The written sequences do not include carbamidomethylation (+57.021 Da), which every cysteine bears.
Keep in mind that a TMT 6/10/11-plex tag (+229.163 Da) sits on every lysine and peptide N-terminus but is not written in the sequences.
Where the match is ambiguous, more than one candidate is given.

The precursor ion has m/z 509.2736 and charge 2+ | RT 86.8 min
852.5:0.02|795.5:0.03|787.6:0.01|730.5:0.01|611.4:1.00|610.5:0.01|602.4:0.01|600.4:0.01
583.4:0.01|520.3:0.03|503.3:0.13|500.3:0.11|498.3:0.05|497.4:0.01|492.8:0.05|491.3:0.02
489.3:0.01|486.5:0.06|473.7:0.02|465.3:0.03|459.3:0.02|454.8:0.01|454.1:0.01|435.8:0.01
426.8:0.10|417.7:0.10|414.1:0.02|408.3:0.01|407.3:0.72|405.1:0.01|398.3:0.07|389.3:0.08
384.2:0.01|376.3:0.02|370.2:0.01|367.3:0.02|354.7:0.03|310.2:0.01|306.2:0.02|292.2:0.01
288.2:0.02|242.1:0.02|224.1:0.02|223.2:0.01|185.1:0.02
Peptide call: HMLPSGF 0.99
Mods: only the fixed ones; Chemical formula: C44[13C]4H73N10[15N]O11S; Calculated mass: 1016.5316 Da; Error: +1.0 ppm; Matched intensity: 79%; Bond coverage: 6 of 6; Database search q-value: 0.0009; Order not shown by the fragments: none
Ions assigned:
- y4, 407.3
- y5, 520.3
- b1, 367.3
- b2, 498.3
- b3, 611.4
- b4^2, 354.7
- b5, 795.5
- b5^2, 398.3
- b6, 852.5
- b6^2, 426.8
- y4-H2O, 389.3
- b6-H2O^2, 417.7
- p-H2O^2, 500.3
- y4 iso1, 408.3

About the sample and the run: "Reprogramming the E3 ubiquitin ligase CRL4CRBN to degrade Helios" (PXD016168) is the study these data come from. The sample was taken from Homo sapiens. Enzyme: trypsin. Instrument: Orbitrap Fusion Lumos; fragmentation: CID. Fragment masses are of low resolution, good to about 0.5 m/z.